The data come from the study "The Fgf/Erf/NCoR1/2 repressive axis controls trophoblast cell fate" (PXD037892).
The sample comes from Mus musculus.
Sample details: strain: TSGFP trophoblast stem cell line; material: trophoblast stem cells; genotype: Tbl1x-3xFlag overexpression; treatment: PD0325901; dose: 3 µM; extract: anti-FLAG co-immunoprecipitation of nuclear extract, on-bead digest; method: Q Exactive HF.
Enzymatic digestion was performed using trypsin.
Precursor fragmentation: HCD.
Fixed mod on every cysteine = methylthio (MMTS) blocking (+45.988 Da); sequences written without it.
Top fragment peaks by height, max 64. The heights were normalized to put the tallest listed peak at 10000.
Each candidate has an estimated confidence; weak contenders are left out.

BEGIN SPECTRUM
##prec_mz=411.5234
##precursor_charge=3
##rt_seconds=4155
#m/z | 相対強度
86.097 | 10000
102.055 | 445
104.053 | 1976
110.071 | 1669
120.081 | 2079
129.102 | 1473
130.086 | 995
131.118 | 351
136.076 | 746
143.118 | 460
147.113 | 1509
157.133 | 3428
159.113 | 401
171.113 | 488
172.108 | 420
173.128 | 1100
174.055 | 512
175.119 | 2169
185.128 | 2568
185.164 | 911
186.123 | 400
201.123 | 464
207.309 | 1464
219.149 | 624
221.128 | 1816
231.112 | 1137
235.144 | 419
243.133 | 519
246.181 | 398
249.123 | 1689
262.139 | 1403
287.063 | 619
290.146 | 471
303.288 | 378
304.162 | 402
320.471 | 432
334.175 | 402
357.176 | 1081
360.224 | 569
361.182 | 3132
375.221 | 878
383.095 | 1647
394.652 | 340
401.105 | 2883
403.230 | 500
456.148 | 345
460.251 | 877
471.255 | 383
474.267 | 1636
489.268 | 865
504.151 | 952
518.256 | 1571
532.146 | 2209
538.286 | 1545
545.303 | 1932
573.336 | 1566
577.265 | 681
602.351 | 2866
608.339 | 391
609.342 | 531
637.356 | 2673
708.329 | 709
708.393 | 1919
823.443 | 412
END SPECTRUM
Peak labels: {"147.11": "y1 +K", "246.18": "y2 +V", "360.22": "y3 +N", "489.27": "y4 +E", "602.35": "y5 +L", "287.06": "b2 +HC", "401.11": "b3 +N", "532.15": "b4 +M", "129.10": "y1-H2O", "130.09": "y1-NH3", "471.26": "y4-H2O", "383.10": "b3-H2O", "504.15": "a4", "357.18": "LEN internal", "86.10": "imm(L/I)", "102.06": "imm(E)", "104.05": "imm(M)", "110.07": "imm(H)"}
Shortlist:
1) HCNMVLENVK | near certain, 99%
Mods: only the fixed ones
Elemental formula: C50H85N15O15S3
Theoretical neutral mass: 1231.5512 Da
Mass error: -2.3 ppm
Share of listed intensity explained: 40%
Cleavages seen: 8 of 9
From protein: Small nuclear ribonucleoprotein Sm D2 (Snrpd2, P62317)
Protein positions: 62-71
Likely co-fragmented peptide: LAVYIDK [z=2] - b2 185.13, y2 262.14, y3 375.22, y4 538.29, y5 637.36, y6 708.39